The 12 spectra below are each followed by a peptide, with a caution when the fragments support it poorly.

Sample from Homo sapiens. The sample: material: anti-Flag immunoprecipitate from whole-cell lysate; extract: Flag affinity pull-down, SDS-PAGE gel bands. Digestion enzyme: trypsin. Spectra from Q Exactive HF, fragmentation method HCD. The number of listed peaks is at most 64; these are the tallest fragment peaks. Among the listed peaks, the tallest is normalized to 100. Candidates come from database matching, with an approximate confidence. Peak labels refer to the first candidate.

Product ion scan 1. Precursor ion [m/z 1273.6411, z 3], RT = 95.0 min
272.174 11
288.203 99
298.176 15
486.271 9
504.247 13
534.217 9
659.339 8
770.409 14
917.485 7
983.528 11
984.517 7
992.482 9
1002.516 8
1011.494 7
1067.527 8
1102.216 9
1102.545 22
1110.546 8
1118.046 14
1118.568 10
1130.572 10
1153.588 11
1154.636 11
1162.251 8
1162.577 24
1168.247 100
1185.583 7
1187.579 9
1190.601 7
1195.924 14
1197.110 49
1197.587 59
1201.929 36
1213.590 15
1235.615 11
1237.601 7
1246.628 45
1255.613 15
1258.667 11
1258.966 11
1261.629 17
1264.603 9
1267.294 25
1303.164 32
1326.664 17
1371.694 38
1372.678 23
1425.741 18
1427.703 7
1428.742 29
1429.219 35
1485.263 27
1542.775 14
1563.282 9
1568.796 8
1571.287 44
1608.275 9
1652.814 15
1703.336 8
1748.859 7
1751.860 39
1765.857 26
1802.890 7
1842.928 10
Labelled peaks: none
First choice: none found

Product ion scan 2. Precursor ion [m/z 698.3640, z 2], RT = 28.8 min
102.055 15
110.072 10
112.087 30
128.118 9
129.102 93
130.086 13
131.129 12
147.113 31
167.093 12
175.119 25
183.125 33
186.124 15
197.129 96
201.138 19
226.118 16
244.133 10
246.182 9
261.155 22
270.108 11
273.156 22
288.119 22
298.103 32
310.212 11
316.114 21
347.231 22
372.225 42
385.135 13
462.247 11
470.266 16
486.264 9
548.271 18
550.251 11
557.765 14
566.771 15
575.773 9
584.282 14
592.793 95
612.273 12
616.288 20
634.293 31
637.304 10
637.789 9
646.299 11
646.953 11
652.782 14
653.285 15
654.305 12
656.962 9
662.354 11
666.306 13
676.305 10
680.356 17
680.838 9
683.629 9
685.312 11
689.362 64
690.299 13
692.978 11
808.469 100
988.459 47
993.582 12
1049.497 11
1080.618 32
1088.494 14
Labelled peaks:
* 147.113 = y1
* 246.182 = y2
* 347.231 = y3
* 808.469 = y8
* 993.582 = y10
* 1080.618 = y11
* 316.114 = b2
* 685.312 = b6
* 1049.497 = b10
* 575.773 = b11 2+
* 129.102 = y1-H2O
* 130.086 = y1-NH3
* 298.103 = b2-H2O
* 385.135 = b3-H2O
* 566.771 = b11-H2O 2+
* 102.055 = a1
* 288.119 = a2
* 689.362 = prec-H2O 2+
* 226.118 = int PGA
* 273.156 = int SGK
* 462.247 = int PGAHV
* 110.072 = imm. H
First choice: EE(cam)SGKPGAHVTVK (prob. 45%); alternatively E(cam)ESGKPGAHVTVK (prob. 20%); alternatively (cam)-EESGKPGAHVTVK (prob. 5%)
The peaks do not settle the modification site.

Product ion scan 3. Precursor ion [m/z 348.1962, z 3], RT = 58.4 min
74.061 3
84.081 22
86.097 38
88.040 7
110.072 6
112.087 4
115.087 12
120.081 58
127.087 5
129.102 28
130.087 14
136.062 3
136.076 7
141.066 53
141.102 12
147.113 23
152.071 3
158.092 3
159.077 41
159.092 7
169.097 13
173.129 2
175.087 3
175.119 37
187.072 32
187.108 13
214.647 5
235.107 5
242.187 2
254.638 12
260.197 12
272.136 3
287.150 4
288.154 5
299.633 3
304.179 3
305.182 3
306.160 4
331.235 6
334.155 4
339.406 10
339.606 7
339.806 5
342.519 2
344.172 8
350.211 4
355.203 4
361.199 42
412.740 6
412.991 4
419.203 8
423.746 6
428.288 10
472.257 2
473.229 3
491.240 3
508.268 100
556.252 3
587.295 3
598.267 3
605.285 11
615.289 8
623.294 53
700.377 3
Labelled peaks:
* 147.113 = y1
* 74.061 = y1 2+
* 260.197 = y2
* 331.235 = y3
* 428.288 = y4
* 214.647 = y4 2+
* 350.211 = y6 2+
* 423.746 = y7 2+
* 615.289 = b5
* 129.102 = y1-H2O
* 130.087 = y1-NH3
* 242.187 = y2-H2O
* 598.267 = b5-NH3
* 299.633 = b5-NH3 2+
* 169.097 = a2
* 587.295 = a5
* 342.519 = prec-NH3 3+
* 419.203 = int FRD
* 84.081 = imm. K-NH3
* 86.097 = imm. L/I
* 88.040 = imm. D
* 112.087 = imm. R-NH3
* 120.081 = imm. F
First choice: D(-h2o)VFRDPALK (prob. 70%)

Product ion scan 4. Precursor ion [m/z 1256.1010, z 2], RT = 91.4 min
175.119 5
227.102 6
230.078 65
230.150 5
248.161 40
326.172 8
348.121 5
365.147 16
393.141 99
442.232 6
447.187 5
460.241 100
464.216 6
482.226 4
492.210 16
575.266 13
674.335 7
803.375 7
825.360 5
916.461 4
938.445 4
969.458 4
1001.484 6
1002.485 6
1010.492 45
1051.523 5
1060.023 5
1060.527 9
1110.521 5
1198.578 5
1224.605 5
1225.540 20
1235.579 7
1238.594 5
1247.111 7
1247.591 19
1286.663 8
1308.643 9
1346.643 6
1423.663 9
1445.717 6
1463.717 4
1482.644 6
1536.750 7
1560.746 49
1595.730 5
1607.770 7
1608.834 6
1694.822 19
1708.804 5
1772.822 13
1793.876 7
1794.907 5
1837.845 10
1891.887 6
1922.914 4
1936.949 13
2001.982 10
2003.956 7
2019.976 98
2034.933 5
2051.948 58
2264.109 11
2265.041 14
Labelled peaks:
* 248.161 = y2
* 460.241 = y4
* 575.266 = y5
* 674.335 = y6
* 803.375 = y7
* 916.461 = y8
* 1308.643 = y11
* 1423.663 = y12
* 1536.750 = y13
* 1607.770 = y14
* 1694.822 = y15
* 1793.876 = y16
* 1922.914 = y17
* 2019.976 = y18
* 1010.492 = y18 2+
* 1060.023 = y19 2+
* 1198.578 = y21 2+
* 230.078 = b2
* 393.141 = b3
* 492.210 = b4
* 1482.644 = b13
* 1595.730 = b14
* 1708.804 = b15
* 1837.845 = b16
* 1936.949 = b17
* 2051.948 = b18
* 230.150 = y2-H2O
* 442.232 = y4-H2O
* 2001.982 = y18-H2O
* 1001.484 = y18-H2O 2+
* 1051.523 = y19-NH3 2+
* 2264.109 = y20-H2O
* 2034.933 = b18-NH3
* 365.147 = a3
* 464.216 = a4
* 1247.591 = prec-NH3 2+
* 227.102 = int PE
* 326.172 = int VPE
* 1060.527 = y19 2+ isotope
First choice: DNYVPEVSALDQEIIEVDPDTK and a sodium ion in place of a proton (+21.982 Da), position not fixed by the fragments (prob. 90%)
Protein: Small ribosomal subunit protein eS17 (RPS17, P08708)

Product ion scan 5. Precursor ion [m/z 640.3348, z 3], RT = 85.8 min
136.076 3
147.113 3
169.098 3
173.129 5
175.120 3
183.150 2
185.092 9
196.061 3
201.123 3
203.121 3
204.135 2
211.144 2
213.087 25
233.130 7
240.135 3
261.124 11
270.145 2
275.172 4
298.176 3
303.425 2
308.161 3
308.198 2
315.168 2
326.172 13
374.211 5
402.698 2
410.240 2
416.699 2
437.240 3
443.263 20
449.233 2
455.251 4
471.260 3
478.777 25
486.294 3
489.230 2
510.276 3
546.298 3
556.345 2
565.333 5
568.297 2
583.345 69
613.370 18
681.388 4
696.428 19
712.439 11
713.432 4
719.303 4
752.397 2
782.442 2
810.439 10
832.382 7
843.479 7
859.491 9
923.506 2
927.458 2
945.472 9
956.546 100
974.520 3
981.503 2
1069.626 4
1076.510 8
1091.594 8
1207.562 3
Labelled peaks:
* 147.113 = y1
* 204.135 = y2
* 275.172 = y3
* 443.263 = y5
* 556.345 = y6
* 613.370 = y7
* 712.439 = y8
* 843.479 = y9
* 974.520 = y10
* 752.397 = y14 2+
* 719.303 = b6
* 832.382 = b7
* 416.699 = b7 2+
* 945.472 = b8
* 1076.510 = b9
* 1207.562 = b10
* 270.145 = b3-NH3
* 927.458 = b8-H2O
* 240.135 = int PAA
First choice: SKAEC(cam)E(me)ILMMVGLPAAGK (prob. 60%); alternatively SKAE(me)C(cam)EILMMVGLPAAGK (prob. 20%); alternatively SK(me)AEC(cam)EILMMVGLPAAGK (prob. 10%)
The peaks do not settle the modification site.
Protein: Heterogeneous nuclear ribonucleoprotein U-like protein 1 (HNRNPUL1, Q9BUJ2)

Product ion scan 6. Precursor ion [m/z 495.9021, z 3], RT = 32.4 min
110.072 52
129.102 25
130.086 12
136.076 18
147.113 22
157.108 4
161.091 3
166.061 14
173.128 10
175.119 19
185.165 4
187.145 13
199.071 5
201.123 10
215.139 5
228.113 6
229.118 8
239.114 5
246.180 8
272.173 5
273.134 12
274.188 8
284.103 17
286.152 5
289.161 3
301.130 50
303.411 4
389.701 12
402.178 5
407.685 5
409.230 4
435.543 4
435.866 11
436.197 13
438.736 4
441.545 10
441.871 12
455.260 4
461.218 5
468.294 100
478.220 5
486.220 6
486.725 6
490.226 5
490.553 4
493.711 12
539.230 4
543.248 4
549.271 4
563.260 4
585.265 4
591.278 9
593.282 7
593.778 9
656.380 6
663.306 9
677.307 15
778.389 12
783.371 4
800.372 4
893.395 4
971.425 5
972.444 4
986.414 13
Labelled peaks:
* 147.113 = y1
* 246.180 = y2
* 549.271 = y4
* 663.306 = y5
* 800.372 = y6
* 971.425 = y8
* 486.220 = y8 2+
* 593.282 = y10 2+
* 441.545 = y11 3+
* 301.130 = b2
* 402.178 = b3
* 129.102 = y1-H2O
* 130.086 = y1-NH3
* 273.134 = a2
* 490.226 = prec-NH3 3+
* 110.072 = imm. H
* 136.076 = imm. Y
* 486.725 = y8 2+ isotope
First choice: YHTINGHNC(cam)E(me)VK (prob. 90%)
Modified residues: carbamidomethylation on C9 and methylation on E10 | Error: +1.0 ppm | Protein: Heterogeneous nuclear ribonucleoprotein A3 (HNRNPA3, P51991)

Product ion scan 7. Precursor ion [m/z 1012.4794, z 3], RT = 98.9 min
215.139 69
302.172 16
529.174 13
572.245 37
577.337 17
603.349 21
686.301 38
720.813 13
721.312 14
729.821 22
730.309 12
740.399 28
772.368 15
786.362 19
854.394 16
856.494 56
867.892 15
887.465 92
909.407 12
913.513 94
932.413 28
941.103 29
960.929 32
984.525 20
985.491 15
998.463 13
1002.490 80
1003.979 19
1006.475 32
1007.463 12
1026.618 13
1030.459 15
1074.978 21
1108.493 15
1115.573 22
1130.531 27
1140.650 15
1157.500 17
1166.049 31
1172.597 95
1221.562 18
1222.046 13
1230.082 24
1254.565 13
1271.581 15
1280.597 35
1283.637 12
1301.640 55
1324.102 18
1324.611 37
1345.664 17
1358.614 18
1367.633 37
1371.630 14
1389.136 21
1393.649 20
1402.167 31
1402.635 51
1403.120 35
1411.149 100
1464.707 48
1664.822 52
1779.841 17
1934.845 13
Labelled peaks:
* 577.337 = y5
* 740.399 = y6
* 887.465 = y7
* 1002.490 = y8
* 1115.573 = y9
* 1172.597 = y10
* 1301.640 = y11
* 1464.707 = y12
* 1664.822 = y14
* 1779.841 = y15
* 1030.459 = y17 2+
* 1130.531 = y19 2+
* 1166.049 = y20 2+
* 1230.082 = y21 2+
* 1280.597 = y22 2+
* 1324.102 = y23 2+
* 1367.633 = y24 2+
* 1411.149 = y25 2+
* 941.103 = y25 3+
* 215.139 = b2
* 302.172 = b3
* 1283.637 = y11-H2O
* 1221.562 = y21-NH3 2+
* 1271.581 = y22-H2O 2+
* 1358.614 = y24-H2O 2+
* 1402.635 = y25-NH3 2+
* 1006.475 = prec-H2O 3+
* 1324.611 = y23 2+ isotope
First choice: TLSSSTQASIEIDSLYEGIDFYTSITR and a potassium ion in place of a proton (+37.956 Da), position not fixed by the fragments (prob. 90%)
Protein: Heat shock cognate 71 kDa protein (HSPA8, P11142)

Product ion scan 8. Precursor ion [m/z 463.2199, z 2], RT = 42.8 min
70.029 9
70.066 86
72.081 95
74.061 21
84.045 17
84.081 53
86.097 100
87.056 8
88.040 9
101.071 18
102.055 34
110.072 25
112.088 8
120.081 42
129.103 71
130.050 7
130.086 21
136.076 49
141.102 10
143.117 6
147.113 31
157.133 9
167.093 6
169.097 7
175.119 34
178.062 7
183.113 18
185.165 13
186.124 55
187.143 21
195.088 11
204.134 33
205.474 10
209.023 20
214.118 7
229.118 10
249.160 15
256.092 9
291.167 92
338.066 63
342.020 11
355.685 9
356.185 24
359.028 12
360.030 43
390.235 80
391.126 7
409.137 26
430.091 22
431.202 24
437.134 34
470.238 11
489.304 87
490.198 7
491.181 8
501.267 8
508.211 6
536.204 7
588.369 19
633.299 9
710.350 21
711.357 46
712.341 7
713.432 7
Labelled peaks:
* 147.113 = y1
* 204.134 = y2
* 291.167 = y3
* 390.235 = y4
* 489.304 = y5
* 588.369 = y6
* 209.023 = b2
* 338.066 = b3
* 437.134 = b4
* 536.204 = b5
* 129.103 = y1-H2O
* 130.086 = y1-NH3
* 186.124 = y2-H2O
* 409.137 = a4
* 508.211 = a5
* 72.081 = imm. V
* 84.045 = imm. E-H2O
* 84.081 = imm. K-NH3
* 102.055 = imm. E
First choice: GC(triox)EVVVSGK (prob. 90%)
Modified residues: trioxidation on C2 | Error: +3.2 ppm | Protein: Small ribosomal subunit protein uS3 (RPS3, P23396)

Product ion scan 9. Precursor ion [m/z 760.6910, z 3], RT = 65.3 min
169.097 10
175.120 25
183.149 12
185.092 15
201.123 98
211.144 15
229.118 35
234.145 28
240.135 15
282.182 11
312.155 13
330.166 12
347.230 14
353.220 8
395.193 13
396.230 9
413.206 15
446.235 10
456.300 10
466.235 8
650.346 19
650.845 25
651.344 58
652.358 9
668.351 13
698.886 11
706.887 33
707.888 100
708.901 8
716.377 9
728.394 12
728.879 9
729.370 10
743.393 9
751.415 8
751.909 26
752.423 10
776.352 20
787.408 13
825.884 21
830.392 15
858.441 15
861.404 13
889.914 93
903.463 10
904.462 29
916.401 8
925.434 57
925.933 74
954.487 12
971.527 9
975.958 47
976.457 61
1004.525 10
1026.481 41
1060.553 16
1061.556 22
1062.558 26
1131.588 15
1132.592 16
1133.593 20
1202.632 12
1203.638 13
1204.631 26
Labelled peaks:
* 175.120 = y1
* 776.352 = y12 2+
* 825.884 = y13 2+
* 861.404 = y14 2+
* 889.914 = y15 2+
* 925.434 = y16 2+
* 975.958 = y17 2+
* 1026.481 = y18 2+
* 229.118 = b2
* 330.166 = b3
* 312.155 = b3-H2O
* 413.206 = b4-H2O
* 201.123 = a2
* 925.933 = y16 2+ isotope
* 976.457 = y17 2+ isotope
First choice: DLTTAGAVTQC(cam)YR(cit)DMGARHR (prob. 55%); alternatively DLTTAGAVTQ(deam)C(cam)YRDMGARHR (prob. 15%); alternatively DLTTAGAVTQC(cam)YRDMGAR(cit)HR (prob. 15%)
The peaks do not settle the modification site.
Protein: Large ribosomal subunit protein eL20 (RPL18A, Q02543)

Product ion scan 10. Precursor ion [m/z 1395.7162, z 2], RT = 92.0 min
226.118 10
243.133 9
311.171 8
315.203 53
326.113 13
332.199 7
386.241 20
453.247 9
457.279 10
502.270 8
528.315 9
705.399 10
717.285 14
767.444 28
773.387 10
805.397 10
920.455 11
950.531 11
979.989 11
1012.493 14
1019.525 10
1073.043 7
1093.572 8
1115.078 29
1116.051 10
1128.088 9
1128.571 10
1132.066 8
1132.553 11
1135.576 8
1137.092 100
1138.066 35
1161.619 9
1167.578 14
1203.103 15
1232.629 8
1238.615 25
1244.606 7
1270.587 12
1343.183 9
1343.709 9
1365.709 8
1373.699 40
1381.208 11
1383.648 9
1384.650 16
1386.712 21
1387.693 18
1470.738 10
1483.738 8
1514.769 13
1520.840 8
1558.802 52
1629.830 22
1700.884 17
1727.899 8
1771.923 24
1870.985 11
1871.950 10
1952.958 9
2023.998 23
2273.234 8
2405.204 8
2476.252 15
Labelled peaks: none
First choice: no reliable match

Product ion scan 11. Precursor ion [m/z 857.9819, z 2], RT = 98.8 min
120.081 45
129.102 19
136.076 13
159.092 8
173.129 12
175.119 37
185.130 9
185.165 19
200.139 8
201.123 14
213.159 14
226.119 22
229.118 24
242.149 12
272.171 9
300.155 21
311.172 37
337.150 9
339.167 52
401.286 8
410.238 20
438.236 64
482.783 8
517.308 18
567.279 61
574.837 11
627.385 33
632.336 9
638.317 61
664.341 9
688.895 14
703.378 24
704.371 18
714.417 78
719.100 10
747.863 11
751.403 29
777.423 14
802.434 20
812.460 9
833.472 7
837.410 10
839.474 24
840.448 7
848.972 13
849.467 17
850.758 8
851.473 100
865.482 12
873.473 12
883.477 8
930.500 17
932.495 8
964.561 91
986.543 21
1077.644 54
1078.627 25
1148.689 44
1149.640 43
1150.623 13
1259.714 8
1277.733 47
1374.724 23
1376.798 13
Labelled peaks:
* 175.119 = y1
* 401.286 = y3
* 627.385 = y5
* 714.417 = y6
* 851.473 = y7
* 964.561 = y8
* 482.783 = y8 2+
* 1077.644 = y9
* 1148.689 = y10
* 1277.733 = y11
* 1376.798 = y12
* 688.895 = y12 2+
* 339.167 = b3
* 438.236 = b4
* 567.279 = b5
* 638.317 = b6
* 751.403 = b7
* 833.472 = y7-H2O
* 1259.714 = y11-H2O
* 311.172 = a3
* 410.238 = a4
* 848.972 = prec-H2O 2+
* 849.467 = prec-NH3 2+
* 185.130 = int AI
* 185.165 = int IV-CO
* 201.123 = int VE-CO
* 213.159 = int IV
* 229.118 = int VE
* 300.155 = int VEA
First choice: (pyro)-ENIVEAIIHSPELIR (prob. 75%)

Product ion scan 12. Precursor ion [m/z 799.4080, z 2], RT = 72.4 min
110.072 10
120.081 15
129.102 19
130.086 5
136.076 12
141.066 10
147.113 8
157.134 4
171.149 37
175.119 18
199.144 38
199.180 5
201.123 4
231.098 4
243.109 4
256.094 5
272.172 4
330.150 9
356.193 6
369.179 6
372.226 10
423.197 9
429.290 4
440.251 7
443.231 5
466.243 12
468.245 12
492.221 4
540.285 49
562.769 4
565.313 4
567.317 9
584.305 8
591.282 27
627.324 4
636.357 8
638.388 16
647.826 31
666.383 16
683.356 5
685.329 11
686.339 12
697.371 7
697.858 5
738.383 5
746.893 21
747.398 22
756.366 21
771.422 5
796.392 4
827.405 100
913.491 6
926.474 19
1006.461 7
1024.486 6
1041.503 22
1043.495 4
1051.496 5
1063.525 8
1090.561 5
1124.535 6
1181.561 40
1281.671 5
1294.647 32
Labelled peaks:
* 175.119 = y1
* 685.329 = y5
* 756.366 = y6
* 827.405 = y7
* 926.474 = y8
* 1041.503 = y9
* 199.144 = b2
* 913.491 = b9
* 1024.486 = y9-NH3
* 171.149 = a2
* 120.081 = imm. F
First choice: VVIGM(cam)DVAASEFFR (prob. 75%)